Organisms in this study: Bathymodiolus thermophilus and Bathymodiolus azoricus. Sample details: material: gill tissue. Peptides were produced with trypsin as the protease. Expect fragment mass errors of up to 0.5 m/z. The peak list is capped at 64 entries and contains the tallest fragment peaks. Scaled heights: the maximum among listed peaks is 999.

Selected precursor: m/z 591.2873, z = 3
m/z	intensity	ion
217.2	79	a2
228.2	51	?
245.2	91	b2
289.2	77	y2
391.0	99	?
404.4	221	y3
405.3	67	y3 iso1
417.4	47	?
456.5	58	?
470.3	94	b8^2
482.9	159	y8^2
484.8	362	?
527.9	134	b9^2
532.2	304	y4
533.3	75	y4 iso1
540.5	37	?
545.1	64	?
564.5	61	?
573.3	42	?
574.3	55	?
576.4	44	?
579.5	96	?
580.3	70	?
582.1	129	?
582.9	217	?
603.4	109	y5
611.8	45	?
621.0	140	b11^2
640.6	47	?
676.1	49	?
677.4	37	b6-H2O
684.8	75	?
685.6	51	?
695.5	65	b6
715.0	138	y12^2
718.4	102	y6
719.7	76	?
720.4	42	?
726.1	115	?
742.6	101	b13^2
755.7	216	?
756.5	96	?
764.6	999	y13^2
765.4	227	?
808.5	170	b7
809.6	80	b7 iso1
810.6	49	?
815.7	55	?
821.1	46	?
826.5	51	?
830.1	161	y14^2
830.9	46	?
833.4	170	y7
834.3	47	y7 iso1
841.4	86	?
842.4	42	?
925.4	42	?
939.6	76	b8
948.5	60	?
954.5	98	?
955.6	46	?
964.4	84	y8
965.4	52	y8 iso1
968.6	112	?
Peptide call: IMVTHLLMDDAQDNR 0.99
Monoisotopic mass: 1770.8393 Da
Precursor error: +0.4 ppm
Bonds covered: 11 of 14
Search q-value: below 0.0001
Observed mass: 1770.840 Da
Stretches of unproven order: T4-L6, N14-R15